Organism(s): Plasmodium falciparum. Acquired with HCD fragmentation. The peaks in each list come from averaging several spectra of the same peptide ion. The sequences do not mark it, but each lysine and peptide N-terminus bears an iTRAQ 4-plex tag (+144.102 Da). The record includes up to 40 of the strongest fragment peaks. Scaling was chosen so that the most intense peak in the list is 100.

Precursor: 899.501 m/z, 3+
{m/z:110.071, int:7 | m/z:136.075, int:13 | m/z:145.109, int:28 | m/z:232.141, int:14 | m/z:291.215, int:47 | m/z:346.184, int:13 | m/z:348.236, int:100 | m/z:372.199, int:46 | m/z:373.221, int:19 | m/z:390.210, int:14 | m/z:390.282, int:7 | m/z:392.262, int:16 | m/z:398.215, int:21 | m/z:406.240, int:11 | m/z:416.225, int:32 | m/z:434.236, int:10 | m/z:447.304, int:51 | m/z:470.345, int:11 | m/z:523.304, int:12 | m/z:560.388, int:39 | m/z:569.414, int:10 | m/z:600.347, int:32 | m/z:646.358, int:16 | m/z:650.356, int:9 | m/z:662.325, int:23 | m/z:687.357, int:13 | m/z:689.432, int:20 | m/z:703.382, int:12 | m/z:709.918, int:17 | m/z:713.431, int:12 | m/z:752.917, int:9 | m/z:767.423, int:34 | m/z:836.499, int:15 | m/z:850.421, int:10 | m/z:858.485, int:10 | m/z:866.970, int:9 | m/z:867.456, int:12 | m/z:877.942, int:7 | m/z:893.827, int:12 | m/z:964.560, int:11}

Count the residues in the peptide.
It contains 20 residues.

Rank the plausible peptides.
STTPPLYKDNVLDQFELVGK
Certainty: confident

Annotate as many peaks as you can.
348.236,y2
447.304,y3
291.215,y1
560.388,y4
416.225,b3-18
145.109,whole tag
689.432,y5
646.358,b9^2
836.499,y6
232.141,b1
136.075,imm(Y)
703.382,b10^2
893.827,precursor-17^3
406.240,a3
964.560,y7
858.485,internal PPLYKD
434.236,b3
866.970,b13^2
752.917,b11^2

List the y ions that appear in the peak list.
y1, y2, y3, y4, y5, y6 and y7.

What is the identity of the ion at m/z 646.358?
mz=646.358; ion=b9^2; description=the first 9 residues (STTPPLYKD), charge 2+

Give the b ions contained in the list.
b1, b3, b9, b10, b11 and b13.